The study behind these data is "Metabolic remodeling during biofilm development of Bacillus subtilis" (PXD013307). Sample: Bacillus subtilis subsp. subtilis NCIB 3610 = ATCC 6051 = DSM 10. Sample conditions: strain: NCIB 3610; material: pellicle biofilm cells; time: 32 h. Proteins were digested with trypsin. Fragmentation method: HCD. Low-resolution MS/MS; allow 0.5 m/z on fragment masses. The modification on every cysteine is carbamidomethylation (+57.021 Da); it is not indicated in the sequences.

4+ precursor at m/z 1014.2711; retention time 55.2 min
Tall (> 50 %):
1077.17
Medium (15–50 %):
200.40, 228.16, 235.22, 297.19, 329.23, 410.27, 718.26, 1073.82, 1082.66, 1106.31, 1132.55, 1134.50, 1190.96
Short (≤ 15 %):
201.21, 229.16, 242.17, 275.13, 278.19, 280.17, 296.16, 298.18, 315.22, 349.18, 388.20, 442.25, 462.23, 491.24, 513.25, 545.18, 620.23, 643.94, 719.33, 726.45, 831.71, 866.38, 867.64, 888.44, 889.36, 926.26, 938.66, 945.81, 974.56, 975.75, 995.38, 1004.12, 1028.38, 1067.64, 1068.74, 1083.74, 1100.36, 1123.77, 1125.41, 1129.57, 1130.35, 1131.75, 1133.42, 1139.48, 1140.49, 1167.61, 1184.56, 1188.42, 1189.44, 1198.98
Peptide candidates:
* NISIQLAPHNITVNCLNPGFIATDRYHQFVENVMK (confidence 0.90)
Bonds covered: 13 of 34
Protein match: NADPH-dependent reductase BacG (bacG, P39644)
Position in protein: 167-201
Organism: Bacillus subtilis
Residues whose order the peaks leave open: N1-I2, I4-L6, A7-H9, I11-N17, G19-F20, I21-Y26, H27-Q28, F29-V30, N32-V33, M34-K35
Assigned peaks: a2 (200.40) | b2 (228.16) | y2 (278.19) | b3-H2O (297.19) | b3 (315.22) | b4-H2O (410.27) | y4 (491.24) | b10²⁺ (545.18) | y5 (620.23) | y18³⁺ (718.26) | y7 (866.38) | y15²⁺ (926.26) | b9 (974.56) | y17²⁺ (1028.38) | y29³⁺ (1129.57) | y9 (1131.75)